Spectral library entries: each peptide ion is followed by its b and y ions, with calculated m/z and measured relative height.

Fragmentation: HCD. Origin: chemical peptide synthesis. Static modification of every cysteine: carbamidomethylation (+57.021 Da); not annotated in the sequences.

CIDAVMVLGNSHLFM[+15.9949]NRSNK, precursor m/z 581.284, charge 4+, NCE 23
147.113 : 1 "y1"
261.156 : 1 "y2"
274.122 : 6 "b2"
389.149 : 2 "b3"
460.186 : 2 "b4"
474.230 : 2 "y12+++"
511.925 : 3 "y13+++"
513.263 : 1 "y8++"
544.947 : 3 "y14+++"
559.254 : 4 "b5"
581.793 : 100 "y9++"
588.628 : 8 "y15+++"
621.650 : 3 "y16+++"
645.329 : 1 "y17+++"
682.330 : 2 "y11++"
683.672 : 8 "y18+++"
690.295 : 5 "b6"
710.841 : 18 "y12++"
721.366 : 1 "y19+++"
767.383 : 16 "y13++"
789.363 : 3 "b7"
816.917 : 8 "y14++"
882.438 : 9 "y15++"
931.972 : 1 "y16++"

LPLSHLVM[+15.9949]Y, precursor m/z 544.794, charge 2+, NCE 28
182.081 : 16 "y1"
211.144 : 15 "b2"
274.663 : 1 "b5++"
324.228 : 2 "b3"
329.117 : 49 "y2"
331.205 : 1 "b6++"
380.739 : 11 "b7++"
411.260 : 2 "b4"
428.185 : 7 "y3"
454.257 : 46 "b8++"
488.252 : 100 "y8++"
541.269 : 2 "y4"
548.319 : 14 "b5"
661.403 : 17 "b6"
678.328 : 3 "y5"
760.472 : 41 "b7"
765.360 : 10 "y6"
878.444 : 28 "y7"
907.507 : 16 "b8"
975.497 : 31 "y8"

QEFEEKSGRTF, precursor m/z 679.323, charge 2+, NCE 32
166.086 : 12 "y1"
258.108 : 40 "b2"
480.257 : 48 "y4"
550.772 : 52 "y9++"
567.289 : 100 "y5"
596.783 : 16 "b10++"
695.383 : 87 "y6"
824.426 : 73 "y7"
953.469 : 57 "y8"
1100.537 : 63 "y9"

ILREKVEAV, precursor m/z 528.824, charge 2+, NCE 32
118.086 : 38 "y1"
189.123 : 44 "y2"
318.166 : 11 "y3"
370.245 : 26 "b6++"
434.766 : 78 "b7++"
470.285 : 100 "b8++"
640.414 : 66 "b5"
739.482 : 59 "b6"
830.473 : 12 "y7"
868.525 : 77 "b7"
939.562 : 15 "b8"

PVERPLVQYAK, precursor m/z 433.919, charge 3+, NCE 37
147.113 : 100 "y1"
197.128 : 22 "b2"
218.150 : 69 "y2"
241.640 : 9 "b4++"
290.166 : 8 "b5++"
326.171 : 5 "b3"
346.708 : 37 "b6++"
381.213 : 33 "y3"
396.242 : 27 "b7++"
409.742 : 3 "y7++"
460.272 : 19 "b8++"
482.272 : 19 "b4"
487.793 : 6 "y8++"
509.272 : 9 "y4"
552.314 : 16 "y9++"
601.848 : 25 "y10++"
608.340 : 8 "y5"
692.409 : 39 "b6"
721.424 : 3 "y6"
791.477 : 60 "b7"
818.477 : 12 "y7"
919.536 : 37 "b8"
1082.599 : 1 "b9"
1103.621 : 1 "y9"

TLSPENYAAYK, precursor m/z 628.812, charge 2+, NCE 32
147.113 : 55 "y1"
215.139 : 85 "b2"
302.171 : 27 "b3"
478.230 : 97 "y8++"
521.746 : 39 "y9++"
729.357 : 18 "y6"
858.399 : 31 "y7"
955.452 : 65 "y8"
1042.484 : 100 "y9"

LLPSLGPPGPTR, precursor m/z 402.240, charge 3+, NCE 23
175.119 : 1 "y1"
187.113 : 1 "y3++"
227.175 : 35 "b2"
264.150 : 10 "y5++"
312.677 : 38 "y6++"
341.188 : 3 "y7++"
373.219 : 19 "y3"
397.730 : 2 "y8++"
430.241 : 36 "y4"
441.246 : 1 "y9++"
489.772 : 94 "y10++"
527.294 : 100 "y5"
546.314 : 1 "y11++"
581.366 : 31 "b6"
624.346 : 19 "y6"
681.368 : 31 "y7"
794.452 : 20 "y8"
881.484 : 18 "y9"

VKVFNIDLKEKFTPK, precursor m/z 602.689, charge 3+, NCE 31
147.113 : 10 "y1"
228.171 : 31 "b2"
244.166 : 66 "y2"
327.239 : 13 "b3"
345.213 : 7 "y3"
408.734 : 1 "b7++"
439.261 : 6 "y7++"
492.282 : 4 "y4"
495.803 : 36 "y8++"
553.316 : 4 "y9++"
588.350 : 3 "b5"
609.858 : 4 "y10++"
620.377 : 6 "y5"
657.893 : 3 "b11++"
666.880 : 16 "y11++"
701.434 : 1 "b6"
740.414 : 47 "y12++"
749.419 : 13 "y6"
781.951 : 8 "b13++"
789.948 : 100 "y13++"
816.461 : 11 "b7"
830.477 : 2 "b14++"
853.996 : 12 "y14++"
877.514 : 6 "y7"
929.545 : 2 "b8"
990.598 : 4 "y8"
1105.625 : 7 "y9"
1218.709 : 3 "y10"
1332.752 : 3 "y11"

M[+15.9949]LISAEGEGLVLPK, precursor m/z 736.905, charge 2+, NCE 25
147.113 : 2 "y1"
244.166 : 38 "y2"
261.127 : 57 "b2"
357.250 : 20 "y3"
374.211 : 84 "b3"
456.318 : 4 "y4"
461.243 : 8 "b4"
532.280 : 3 "b5"
550.303 : 1 "y11++"
569.402 : 1 "y5"
606.845 : 3 "y12++"
626.424 : 8 "y6"
661.323 : 6 "b6"
718.344 : 1 "b7"
755.466 : 3 "y7"
812.488 : 24 "y8"
847.387 : 2 "b8"
904.408 : 2 "b9"
941.530 : 23 "y9"
1012.567 : 22 "y10"
1017.492 : 3 "b10"
1099.599 : 100 "y11"
1116.561 : 8 "b11"
1212.683 : 40 "y12"
1229.645 : 7 "b12"
1325.767 : 2 "y13"

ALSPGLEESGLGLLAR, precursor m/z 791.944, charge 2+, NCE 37
175.119 : 25 "y1"
185.128 : 38 "b2"
246.156 : 12 "y2"
272.160 : 11 "b3"
359.240 : 12 "y3"
369.213 : 8 "b4"
426.235 : 2 "b5"
472.324 : 6 "y4"
529.346 : 30 "y5"
642.430 : 12 "y6"
656.367 : 32 "y13++"
699.451 : 43 "y7"
786.483 : 84 "y8"
915.526 : 88 "y9"
1044.568 : 100 "y10"
1054.542 : 2 "b11"
1157.652 : 32 "y11"
1214.674 : 67 "y12"
1224.647 : 2 "b13"
1311.727 : 48 "y13"
1398.759 : 11 "y14"

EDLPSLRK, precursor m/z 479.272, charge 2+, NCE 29
147.113 : 1 "y1"
245.077 : 40 "b2"
252.169 : 1 "y4++"
300.695 : 43 "y5++"
303.214 : 2 "y2"
357.237 : 21 "y6++"
358.161 : 3 "b3"
414.751 : 2 "y7++"
416.298 : 3 "y3"
503.330 : 14 "y4"
600.383 : 100 "y5"
713.467 : 8 "y6"
811.431 : 1 "b7"
828.494 : 3 "y7"

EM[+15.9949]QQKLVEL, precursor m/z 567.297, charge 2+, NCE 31
132.102 : 100 "y1"
261.145 : 29 "y2"
277.085 : 24 "b2"
331.152 : 8 "b5++"
360.213 : 5 "y3"
387.694 : 9 "b6++"
405.144 : 7 "b3"
533.202 : 27 "b4"
601.392 : 28 "y5"
661.297 : 22 "b5"
774.381 : 80 "b6"
857.509 : 14 "y7"
873.450 : 50 "b7"
1002.492 : 13 "b8"

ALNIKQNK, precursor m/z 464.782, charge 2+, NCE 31
147.113 : 100 "y1"
185.128 : 20 "b2"
261.156 : 7 "y2"
299.171 : 13 "b3"
372.722 : 20 "y6++"
389.214 : 4 "y3"
429.264 : 7 "y7++"
517.309 : 11 "y4"
630.393 : 6 "y5"
744.436 : 24 "y6"
782.452 : 29 "b7"